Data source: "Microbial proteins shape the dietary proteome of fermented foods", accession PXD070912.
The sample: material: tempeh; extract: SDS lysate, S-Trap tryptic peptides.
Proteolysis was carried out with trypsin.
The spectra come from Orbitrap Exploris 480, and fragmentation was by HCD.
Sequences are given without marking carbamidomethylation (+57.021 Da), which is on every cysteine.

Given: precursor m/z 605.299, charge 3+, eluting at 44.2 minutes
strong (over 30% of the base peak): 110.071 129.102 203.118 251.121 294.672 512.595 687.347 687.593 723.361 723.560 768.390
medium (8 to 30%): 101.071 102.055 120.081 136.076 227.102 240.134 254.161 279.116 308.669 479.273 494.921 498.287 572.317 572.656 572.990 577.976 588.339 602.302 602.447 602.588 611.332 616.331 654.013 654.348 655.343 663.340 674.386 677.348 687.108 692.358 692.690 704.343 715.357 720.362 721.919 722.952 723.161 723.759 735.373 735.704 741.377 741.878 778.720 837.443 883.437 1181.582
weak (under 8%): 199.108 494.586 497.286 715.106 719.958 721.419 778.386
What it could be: {"FMPEKGSAEYEELRK": "90%"}
Calculated monoisotopic mass: 1812.8716 Da; Precursor neutral mass: 1812.875 Da; Order not shown by the fragments: F1-M2, P3-E4, G6-E9, E11-K15
Peak assignments:
mz,ion
102.06,E immonium
120.08,F immonium
129.10,y1-H2O+
136.08,Y immonium
251.12,a2+
279.12,b2+
512.60,y13+++
655.34,y11++
674.39,y5+
768.39,y13++
837.44,y6+
1181.58,y10+